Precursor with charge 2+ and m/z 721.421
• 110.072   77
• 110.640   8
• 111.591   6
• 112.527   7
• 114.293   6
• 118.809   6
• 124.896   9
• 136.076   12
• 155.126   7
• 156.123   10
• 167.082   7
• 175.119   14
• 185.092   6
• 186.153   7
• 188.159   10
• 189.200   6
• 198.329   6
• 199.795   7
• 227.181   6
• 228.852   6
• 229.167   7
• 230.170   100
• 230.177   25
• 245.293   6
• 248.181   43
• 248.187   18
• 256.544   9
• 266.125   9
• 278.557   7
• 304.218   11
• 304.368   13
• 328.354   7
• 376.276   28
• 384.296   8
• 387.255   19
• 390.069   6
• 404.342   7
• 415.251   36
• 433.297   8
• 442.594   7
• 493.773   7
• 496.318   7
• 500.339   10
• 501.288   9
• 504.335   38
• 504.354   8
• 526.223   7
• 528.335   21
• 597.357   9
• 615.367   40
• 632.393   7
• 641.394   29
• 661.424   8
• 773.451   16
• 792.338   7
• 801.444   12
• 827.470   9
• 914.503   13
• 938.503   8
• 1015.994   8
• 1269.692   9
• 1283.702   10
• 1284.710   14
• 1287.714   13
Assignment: [TMT6plex]-GQLSWHQK[TMT6plex]
Confidence in the match: almost certain, 99%
Molecular formula: C60[13C]8H106N16[15N]2O16; Explained intensity: 51%; Cleavages seen: 6 of 7; Organism: Homo sapiens; Precursor neutral mass: 1440.827 Da; Order not shown by the fragments: G1-Q2
Labelled peaks: [(110.072, "immonium H"), (230.170, "tag ion"), (376.276, "y1"), (387.255, "a2"), (415.251, "b2"), (500.339, "a3"), (504.335, "y2"), (528.335, "b3"), (597.357, "b4-18"), (615.367, "b4"), (641.394, "y3"), (773.451, "a5"), (801.444, "b5"), (827.470, "y4"), (914.503, "y5"), (938.503, "b6")]

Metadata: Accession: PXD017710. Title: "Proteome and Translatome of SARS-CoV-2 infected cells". The material is from Homo sapiens. The sample: run type: fraction series; material: cells; fraction: 8. Enzyme used for proteolysis: trypsin. The instrument in this experiment was Q Exactive HF; ions were fragmented by HCD.